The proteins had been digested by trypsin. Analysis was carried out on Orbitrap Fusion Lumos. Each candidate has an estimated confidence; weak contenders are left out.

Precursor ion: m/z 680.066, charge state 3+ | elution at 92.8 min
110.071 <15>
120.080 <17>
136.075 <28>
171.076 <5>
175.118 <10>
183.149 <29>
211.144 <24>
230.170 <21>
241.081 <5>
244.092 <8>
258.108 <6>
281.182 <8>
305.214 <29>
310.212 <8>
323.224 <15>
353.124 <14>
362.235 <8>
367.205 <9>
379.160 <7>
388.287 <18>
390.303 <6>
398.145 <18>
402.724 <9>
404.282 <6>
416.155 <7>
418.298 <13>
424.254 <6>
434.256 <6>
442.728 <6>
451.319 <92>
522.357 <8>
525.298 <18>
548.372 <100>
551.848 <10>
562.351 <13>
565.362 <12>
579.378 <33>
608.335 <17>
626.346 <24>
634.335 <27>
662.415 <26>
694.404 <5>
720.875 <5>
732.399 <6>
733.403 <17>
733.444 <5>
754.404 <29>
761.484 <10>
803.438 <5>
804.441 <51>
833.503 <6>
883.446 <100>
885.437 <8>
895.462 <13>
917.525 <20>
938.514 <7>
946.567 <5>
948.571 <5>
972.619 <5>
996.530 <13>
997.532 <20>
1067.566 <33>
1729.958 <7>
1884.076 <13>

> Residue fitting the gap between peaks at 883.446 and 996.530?
The gap is 113.084, which matches leucine or isoleucine (L/I), residue mass 113.084.

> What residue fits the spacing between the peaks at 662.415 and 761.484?
Peak-to-peak difference 99.069; matches valine (V), residue mass 99.068.

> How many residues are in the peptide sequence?
Residues: 13.

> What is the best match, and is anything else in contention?
(tmtpro)-GYTQELAPLVNPK(tmtpro) 99%

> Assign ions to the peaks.
451.319 y1, 548.372 y2, 662.415 y3, 761.484 y4, 362.235 b1, 525.298 b2, 626.346 b3, 754.404 b4, 883.446 b5, 996.530 b6, 1067.566 b7, 608.335 b3-H2O, 183.149 int(PL-CO), 211.144 int(PL), 258.108 int(QE), 310.212 int(PLV), 424.254 int(PLVN), 136.075 Y immonium, 305.214 cleaved tag
Likely interfering peptide: (tmtpro)-EEAVALLTSEENK(tmtpro) (3+, m/z 681.05): 565.362 y2, 634.335 b3, 694.404 y3, 733.403 b4, 804.441 b5, 917.525 b6